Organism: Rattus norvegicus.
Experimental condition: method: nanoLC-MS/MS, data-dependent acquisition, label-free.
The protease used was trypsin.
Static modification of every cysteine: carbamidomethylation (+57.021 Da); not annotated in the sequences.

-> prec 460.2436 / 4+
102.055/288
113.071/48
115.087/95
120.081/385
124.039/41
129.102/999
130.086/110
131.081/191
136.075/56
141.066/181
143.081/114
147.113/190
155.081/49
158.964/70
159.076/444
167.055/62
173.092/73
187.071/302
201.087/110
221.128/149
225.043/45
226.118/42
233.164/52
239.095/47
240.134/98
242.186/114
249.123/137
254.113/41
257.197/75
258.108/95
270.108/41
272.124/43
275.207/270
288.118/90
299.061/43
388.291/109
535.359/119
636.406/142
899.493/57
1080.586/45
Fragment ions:
102.055 imm(E)
115.087 int AA-CO
120.081 imm(F)
129.102 y(1)-H2O
130.086 y(1)-NH3
131.081 a(2)
141.066 b(2)-H2O
143.081 int AA
147.113 y(1)
159.076 b(2)
173.092 int EA-CO
187.071 int GE
201.087 int EA
221.128 int TF-CO
242.186 int IK
249.123 int TF
254.113 int EAA-H2O
257.197 y(2)-H2O
258.108 int GEA
270.108 b(3)-H2O
272.124 int EAA
275.207 y(2)
288.118 b(3)
388.291 y(3)
535.359 y(4)
636.406 y(5)
1080.586 y(9)
Match: TGEAAAEKDSEITFIKK, 99%
Modifications: none
Chemical formula: C80H132N20O29
Error: -0.9 ppm
Backbone bonds with an ion: 8 of 16
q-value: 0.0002
Order taken from the database: T1-G2, A4-K8, D9-I12